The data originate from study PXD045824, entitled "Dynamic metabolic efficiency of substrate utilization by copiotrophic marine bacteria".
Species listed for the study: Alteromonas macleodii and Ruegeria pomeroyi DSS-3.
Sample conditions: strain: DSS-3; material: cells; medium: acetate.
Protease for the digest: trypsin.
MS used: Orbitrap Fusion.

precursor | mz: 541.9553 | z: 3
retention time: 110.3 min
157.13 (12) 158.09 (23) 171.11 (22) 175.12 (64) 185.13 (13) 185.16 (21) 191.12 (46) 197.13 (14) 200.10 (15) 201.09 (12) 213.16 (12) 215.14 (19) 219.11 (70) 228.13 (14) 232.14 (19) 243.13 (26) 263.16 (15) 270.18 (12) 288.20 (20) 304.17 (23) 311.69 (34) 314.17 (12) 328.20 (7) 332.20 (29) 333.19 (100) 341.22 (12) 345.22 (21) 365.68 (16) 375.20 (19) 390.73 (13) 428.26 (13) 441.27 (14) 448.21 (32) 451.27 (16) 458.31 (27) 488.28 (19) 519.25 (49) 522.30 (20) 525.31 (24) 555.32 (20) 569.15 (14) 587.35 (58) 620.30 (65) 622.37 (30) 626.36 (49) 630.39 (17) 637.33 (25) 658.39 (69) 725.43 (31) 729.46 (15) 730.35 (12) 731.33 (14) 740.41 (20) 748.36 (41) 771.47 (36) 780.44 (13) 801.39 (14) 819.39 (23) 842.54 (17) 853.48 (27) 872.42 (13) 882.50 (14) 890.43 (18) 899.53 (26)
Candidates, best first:
  FALVGVFAAQTADGTR, probability 0.99
Formula: C73H114N20O22 | Calculated monoisotopic mass: 1622.8417 Da | Error: +1.5 ppm | Explained intensity: 52% | Bonds covered: 12 of 15 | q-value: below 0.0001
Assigned peaks: int(AL-28) (157.13), y(1)-17 (158.09), y(1) (175.12), int(AL) (185.13), int(LV-28) (185.16), a(2) (191.12), int(AQ) (200.10), int(LV) (213.16), b(2) (219.11), int(LVG) (270.18), int(GVF) (304.17), b(3) (332.20), y(3) (333.19), int(ALVG) (341.22), y(7)-18(2+) (365.68), int(GVFA) (375.20), y(4) (448.21), b(5) (488.28), y(5) (519.25), b(6) (587.35), y(6) (620.30), y(7)-18 (730.35), y(7)-17 (731.33), y(7) (748.36), y(8)-18 (801.39), y(8) (819.39), y(9)-18 (872.42), y(9) (890.43)
Probable second peptide in the scan: KGAALNAVQIAELLGR, 3+, precursor 541.99. Ions: y(2) (232.14), b(4) (328.20), y(3) (345.22), y(4) (458.31), b(6) (555.32), b(7) (626.36), y(6) (658.39), b(8) (725.43), y(7) (771.47), b(9) (853.48), y(8) (899.53)